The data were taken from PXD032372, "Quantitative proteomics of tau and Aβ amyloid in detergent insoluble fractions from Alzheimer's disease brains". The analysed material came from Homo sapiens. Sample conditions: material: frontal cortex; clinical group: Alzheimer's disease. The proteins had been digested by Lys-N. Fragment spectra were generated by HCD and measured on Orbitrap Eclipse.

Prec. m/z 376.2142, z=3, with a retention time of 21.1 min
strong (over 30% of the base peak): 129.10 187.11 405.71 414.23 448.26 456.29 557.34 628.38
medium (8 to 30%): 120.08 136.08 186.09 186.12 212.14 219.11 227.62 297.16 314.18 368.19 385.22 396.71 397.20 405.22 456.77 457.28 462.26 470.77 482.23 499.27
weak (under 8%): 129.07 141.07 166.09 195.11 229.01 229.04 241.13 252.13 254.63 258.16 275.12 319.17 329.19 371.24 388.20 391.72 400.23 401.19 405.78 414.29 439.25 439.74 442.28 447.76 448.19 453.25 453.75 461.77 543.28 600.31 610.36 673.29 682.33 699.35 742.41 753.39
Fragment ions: 187.11 is y2+; 456.29 is y4+; 557.34 is y5+; 628.38 is y6+; 742.41 is y7+; 186.12 is b2+; 314.18 is b3+; 385.22 is b4+; 414.23 is b8++; 470.77 is b9++; 610.36 is y6-H2O+; 297.16 is b3-NH3+; 368.19 is b4-NH3+; 482.23 is b5-NH3+; 241.13 is b5-H2O++; 405.22 is b8-H2O++; 405.71 is b8-NH3++; 461.77 is b9-H2O++; 462.26 is b9-NH3++; 186.09 is internal-GQ; 258.16 is internal-TR; 329.19 is internal-ATR; 371.24 is internal-TRI; 442.28 is internal-ATRI
ID: KGQANATRIPA
Est. probability: 99%
Modified residues: none | Theoretical neutral mass: 1125.6255 Da | Intensity explained: 61% | Measured neutral mass: 1125.621 Da | Order taken from the database: K1-G2, P10-A11